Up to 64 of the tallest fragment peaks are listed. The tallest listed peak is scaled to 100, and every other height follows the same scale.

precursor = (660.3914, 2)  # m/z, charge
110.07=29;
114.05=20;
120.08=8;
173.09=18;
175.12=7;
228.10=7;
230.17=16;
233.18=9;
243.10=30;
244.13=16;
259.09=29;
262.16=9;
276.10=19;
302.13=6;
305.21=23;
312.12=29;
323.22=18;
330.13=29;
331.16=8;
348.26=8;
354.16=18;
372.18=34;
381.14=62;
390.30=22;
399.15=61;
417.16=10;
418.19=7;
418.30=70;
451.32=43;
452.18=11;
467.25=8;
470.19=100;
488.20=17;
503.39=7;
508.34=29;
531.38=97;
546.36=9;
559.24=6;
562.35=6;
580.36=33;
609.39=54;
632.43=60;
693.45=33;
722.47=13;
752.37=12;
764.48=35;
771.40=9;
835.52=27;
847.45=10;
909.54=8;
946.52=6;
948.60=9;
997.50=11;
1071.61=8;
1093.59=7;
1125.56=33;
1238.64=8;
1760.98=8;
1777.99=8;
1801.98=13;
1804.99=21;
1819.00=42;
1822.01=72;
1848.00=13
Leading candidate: EEILAALEK[TMTpro] - 0.99
Modifications: a TMTpro tag on K9 | Elemental formula: C53[13C]7H103N11[15N]2O19 | Precursor mass error: +1.0 ppm | Bond coverage: 7 of 8 | Species: Rattus norvegicus
Fragment annotation: 259.09 = b(2) | 305.21 = intact tag | 354.16 = b(3)-H2O | 451.32 = y(1) | 467.25 = b(4)-H2O | 562.35 = y(2)-H2O | 580.36 = y(2) | 693.45 = y(3) | 764.48 = y(4) | 835.52 = y(5) | 948.60 = y(6)

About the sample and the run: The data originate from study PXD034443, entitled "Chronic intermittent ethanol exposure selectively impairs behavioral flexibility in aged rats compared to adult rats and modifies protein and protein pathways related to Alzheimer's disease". The sample was prepared from Rattus norvegicus. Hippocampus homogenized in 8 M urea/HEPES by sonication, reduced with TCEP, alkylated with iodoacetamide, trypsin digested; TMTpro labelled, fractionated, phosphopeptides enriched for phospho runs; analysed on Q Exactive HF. Sample details: material: hippocampus; time: aged (70 weeks old at start); tmt mix: ethanol gavage and water gavage rats; fraction: 14. The sample was digested using trypsin. The spectra were recorded on Q Exactive HF.